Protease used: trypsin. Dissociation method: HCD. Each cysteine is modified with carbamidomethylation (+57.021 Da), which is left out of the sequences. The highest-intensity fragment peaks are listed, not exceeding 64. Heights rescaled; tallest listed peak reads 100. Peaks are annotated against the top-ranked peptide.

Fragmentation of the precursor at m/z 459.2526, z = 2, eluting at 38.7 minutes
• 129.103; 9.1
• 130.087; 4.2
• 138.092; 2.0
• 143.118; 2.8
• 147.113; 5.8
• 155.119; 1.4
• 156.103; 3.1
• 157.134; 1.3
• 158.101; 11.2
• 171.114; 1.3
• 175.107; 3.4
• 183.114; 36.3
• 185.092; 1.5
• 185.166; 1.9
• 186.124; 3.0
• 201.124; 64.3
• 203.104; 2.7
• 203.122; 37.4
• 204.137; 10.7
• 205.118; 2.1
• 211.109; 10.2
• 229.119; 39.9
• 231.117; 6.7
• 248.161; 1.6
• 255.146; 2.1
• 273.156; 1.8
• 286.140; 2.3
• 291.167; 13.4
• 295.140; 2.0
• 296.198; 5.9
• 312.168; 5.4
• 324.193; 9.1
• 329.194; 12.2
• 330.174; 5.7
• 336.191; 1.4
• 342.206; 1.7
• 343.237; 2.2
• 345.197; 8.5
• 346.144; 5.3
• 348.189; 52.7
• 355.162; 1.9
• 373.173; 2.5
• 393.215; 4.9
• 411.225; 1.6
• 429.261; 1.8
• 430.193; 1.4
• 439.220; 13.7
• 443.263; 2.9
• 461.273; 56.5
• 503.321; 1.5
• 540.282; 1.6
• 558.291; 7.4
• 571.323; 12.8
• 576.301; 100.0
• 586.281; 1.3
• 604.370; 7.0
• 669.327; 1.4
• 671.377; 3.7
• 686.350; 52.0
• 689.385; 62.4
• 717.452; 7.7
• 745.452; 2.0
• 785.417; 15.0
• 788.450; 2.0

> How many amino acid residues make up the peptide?
The peptide is 9 residues long.

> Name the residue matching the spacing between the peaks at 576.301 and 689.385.
Peak-to-peak difference 113.084; matches leucine or isoleucine (L/I), residue mass 113.084.

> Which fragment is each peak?
m/z 147.113: y1
m/z 204.137: y2
m/z 291.167: y3
m/z 348.189: y4
m/z 461.273: y5
m/z 576.301: y6
m/z 689.385: y7
m/z 345.197: y7^2
m/z 788.450: y8
m/z 229.119: b2
m/z 342.206: b3
m/z 129.103: y1-H2O
m/z 130.087: y1-NH3
m/z 186.124: y2-H2O
m/z 273.156: y3-H2O
m/z 443.263: y5-H2O
m/z 558.291: y6-H2O
m/z 671.377: y7-H2O
m/z 336.191: y7-H2O^2
m/z 211.109: b2-H2O
m/z 324.193: b3-H2O
m/z 439.220: b4-H2O
m/z 201.124: a2
m/z 143.118: int. LG-CO
m/z 171.114: int. LG
m/z 286.140: int. DLG
m/z 373.173: int. DLGS

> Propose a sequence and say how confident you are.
{"Q[Deamidated]VIDLGSGK": "99%"}